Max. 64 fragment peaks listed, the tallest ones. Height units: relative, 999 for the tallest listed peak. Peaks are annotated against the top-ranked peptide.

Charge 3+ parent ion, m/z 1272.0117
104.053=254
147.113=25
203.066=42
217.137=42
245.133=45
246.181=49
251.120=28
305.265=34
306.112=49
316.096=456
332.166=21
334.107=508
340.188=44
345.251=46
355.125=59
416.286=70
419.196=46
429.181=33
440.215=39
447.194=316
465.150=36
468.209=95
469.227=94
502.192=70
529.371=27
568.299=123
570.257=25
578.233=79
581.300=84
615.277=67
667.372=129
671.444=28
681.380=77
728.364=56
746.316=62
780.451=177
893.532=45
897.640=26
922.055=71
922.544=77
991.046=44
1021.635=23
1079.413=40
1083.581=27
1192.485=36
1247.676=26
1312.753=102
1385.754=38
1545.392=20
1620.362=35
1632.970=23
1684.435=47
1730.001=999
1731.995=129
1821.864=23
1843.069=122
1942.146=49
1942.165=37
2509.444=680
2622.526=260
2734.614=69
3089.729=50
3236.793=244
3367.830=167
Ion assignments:
m/z 104.053: imm(M)
m/z 147.113: y1
m/z 203.066: b2
m/z 217.137: internal MI-28
m/z 245.133: internal MI
m/z 246.181: y2
m/z 306.112: a3
m/z 316.096: b3-18
m/z 332.166: internal SMI
m/z 334.107: b3
m/z 340.188: internal PLE
m/z 345.251: y3
m/z 355.125: internal N[Ammonia-loss]GEA
m/z 416.286: y4
m/z 419.196: a4
m/z 429.181: b4-18
m/z 447.194: b4
m/z 469.227: internal PLEE
m/z 529.371: y5
m/z 568.299: internal PLEEV
m/z 578.233: b5
m/z 671.444: y7
m/z 922.055: y18^2+
m/z 1079.413: b10
m/z 1192.485: b11
m/z 1684.435: y32^2+
m/z 1730.001: y17
m/z 1843.069: y18
m/z 1942.146: y19
m/z 2509.444: y24
m/z 2622.526: y25
m/z 3089.729: y30
m/z 3236.793: y31
m/z 3367.830: y32
Interpretation: DSMIMFN[Ammonia-loss]GEAILPLEEVVLPGAHNLENILAAIAVVK, probability 70%

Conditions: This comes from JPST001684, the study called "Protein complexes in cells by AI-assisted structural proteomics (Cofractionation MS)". The sample is from Bacillus subtilis subsp. subtilis str. 168. Protease for the digest: trypsin. Which instrument? Q Exactive.